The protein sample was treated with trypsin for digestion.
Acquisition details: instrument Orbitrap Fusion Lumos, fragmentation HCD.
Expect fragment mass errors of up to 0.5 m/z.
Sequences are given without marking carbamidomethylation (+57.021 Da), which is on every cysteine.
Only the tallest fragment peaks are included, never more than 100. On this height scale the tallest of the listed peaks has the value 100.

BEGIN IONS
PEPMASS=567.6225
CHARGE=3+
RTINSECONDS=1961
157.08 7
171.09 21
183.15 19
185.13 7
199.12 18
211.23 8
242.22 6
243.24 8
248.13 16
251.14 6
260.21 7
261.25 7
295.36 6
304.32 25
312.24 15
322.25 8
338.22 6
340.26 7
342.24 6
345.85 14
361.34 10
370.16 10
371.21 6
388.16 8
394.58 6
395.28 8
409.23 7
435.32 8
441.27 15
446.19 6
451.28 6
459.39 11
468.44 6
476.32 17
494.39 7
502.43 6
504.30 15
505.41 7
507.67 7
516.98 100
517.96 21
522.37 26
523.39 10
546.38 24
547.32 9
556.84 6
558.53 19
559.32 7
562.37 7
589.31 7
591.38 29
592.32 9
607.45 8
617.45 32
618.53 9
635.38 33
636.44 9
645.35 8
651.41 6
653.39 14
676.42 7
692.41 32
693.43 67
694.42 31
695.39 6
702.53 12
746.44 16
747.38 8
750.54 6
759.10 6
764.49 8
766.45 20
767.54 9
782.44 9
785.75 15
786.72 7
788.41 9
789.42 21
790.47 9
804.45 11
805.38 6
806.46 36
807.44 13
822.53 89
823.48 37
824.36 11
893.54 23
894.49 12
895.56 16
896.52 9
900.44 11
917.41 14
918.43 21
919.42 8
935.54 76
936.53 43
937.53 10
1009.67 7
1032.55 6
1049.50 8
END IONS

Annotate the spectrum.
y2 +TK: 248.13
y3 +I: 361.34
y4 +D: 476.32
y5 +D: 591.38
y6 +T: 692.41
y7 +N: 806.46
y8 +E: 935.54
y8++: 468.44
y12++: 702.53
y13++ +L: 759.10
b2 +LA: 185.13
b4 +LH: 435.32
b5 +S: 522.37
b6 +I: 635.38
b7 +M: 766.45
b8 +E: 895.56
b9 +N: 1009.67
y7-NH3: 789.42
y8-NH3: 918.43
y9-NH3: 1049.50
y12-H2O++: 693.43
b5-H2O: 504.30
b6-H2O: 617.45
a5: 494.39
a6: 607.45
y8-H2O++ or y4-NH3: 459.39
b5 iso1: 523.39
y5 iso1: 592.32
b6-H2O iso1: 618.53
b6 iso1: 636.44
b7 iso1: 767.54
y7-NH3 iso1: 790.47
y7 iso1: 807.44
b8 iso1: 896.52
y8-NH3 iso1: 919.42
y8 iso1: 936.53

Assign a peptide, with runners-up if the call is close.
LALHSIMENTDDITK
ID confidence: near certain
Also possible: n/a